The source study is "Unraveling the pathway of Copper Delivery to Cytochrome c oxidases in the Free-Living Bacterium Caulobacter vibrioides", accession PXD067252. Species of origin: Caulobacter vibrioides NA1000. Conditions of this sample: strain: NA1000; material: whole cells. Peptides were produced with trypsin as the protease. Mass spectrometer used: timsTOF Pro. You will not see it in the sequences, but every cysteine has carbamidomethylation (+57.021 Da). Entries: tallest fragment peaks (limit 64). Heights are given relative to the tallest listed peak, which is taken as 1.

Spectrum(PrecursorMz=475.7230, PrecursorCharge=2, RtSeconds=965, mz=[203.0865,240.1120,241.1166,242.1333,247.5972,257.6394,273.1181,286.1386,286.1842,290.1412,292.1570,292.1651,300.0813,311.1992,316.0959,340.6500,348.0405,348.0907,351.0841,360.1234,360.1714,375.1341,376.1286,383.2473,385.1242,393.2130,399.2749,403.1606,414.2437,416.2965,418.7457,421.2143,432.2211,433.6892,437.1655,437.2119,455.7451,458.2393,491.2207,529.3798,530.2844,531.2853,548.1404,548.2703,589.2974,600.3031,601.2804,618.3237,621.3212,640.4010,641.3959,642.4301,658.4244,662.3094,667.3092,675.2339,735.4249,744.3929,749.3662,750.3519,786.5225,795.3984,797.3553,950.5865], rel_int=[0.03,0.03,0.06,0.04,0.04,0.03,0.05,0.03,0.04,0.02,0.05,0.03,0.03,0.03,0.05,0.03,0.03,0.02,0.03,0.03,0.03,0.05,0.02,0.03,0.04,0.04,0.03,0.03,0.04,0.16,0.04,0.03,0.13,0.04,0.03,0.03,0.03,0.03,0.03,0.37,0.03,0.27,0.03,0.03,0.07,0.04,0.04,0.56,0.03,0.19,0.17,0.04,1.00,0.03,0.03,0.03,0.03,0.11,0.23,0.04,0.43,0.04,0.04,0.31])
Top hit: SNMSVAADR
Confidence: secure, 98%
Other possibilities: none
Monoisotopic mass: 949.4287 Da; Mass error: +2.9 ppm; Matched intensity: 24%; Bonds covered: 5 of 8; Neutral mass: 949.431 Da
Annotation:
290.1412: y2
432.2211: y4
531.2853: y5
618.3237: y6
749.3662: y7
273.1181: y2-NH3
257.6394: y5-NH3 2+
600.3031: y6-H2O
316.0959: b3-NH3